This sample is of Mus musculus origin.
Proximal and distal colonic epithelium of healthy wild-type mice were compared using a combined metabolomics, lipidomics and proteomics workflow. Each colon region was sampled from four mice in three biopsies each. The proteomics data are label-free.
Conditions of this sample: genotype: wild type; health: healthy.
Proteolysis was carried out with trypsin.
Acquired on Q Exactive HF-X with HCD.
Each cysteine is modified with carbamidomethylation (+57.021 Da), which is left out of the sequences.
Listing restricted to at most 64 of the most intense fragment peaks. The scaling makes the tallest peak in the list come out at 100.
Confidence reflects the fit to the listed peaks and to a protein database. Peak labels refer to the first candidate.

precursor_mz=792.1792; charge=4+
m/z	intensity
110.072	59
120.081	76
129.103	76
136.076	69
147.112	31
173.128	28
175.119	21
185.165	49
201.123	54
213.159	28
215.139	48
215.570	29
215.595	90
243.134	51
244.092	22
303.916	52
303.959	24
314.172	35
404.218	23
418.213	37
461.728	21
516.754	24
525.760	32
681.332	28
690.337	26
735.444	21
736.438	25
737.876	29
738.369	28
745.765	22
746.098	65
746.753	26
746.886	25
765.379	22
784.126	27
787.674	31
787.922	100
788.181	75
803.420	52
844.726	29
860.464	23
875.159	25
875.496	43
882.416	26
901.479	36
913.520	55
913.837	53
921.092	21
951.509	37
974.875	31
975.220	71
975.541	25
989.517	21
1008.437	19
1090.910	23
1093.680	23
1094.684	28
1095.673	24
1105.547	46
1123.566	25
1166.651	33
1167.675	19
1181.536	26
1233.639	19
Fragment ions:
- y1+ +K, 147.11
- y7+, 875.50
- y9+ +DD, 1105.55
- y10+ +K, 1233.64
- b9++, 418.21
- b10++ +S, 461.73
- b11++ +Q, 525.76
- b14++ +IES, 690.34
- b15++ +I, 746.89
- b16++ +L, 803.42
- y1-H2O+, 129.10
- b8-NH3+, 681.33
- b11-H2O++, 516.75
- b15-H2O++, 737.88
- b15-NH3++, 738.37
- b18-H2O++, 901.48
- p-H2O++++, 787.67
- p-NH3++++, 787.92
- imm. H, 110.07
- imm. Y, 136.08
Proposed peptide: RGLGEAGGHSQIESILITIKDDTIYLTHK
Est. probability: 0.90
Mods: none
Formula: C139H229N39O45
Calculated monoisotopic mass: 3164.6830 Da
Precursor error: +1.5 ppm
Share of listed intensity explained: 34%
Protein's organism: Mus musculus
Measured neutral mass: 3164.688 Da
Order not fixed by the main ion series: R1-H9, I12-S14, I17-I19, T23-H28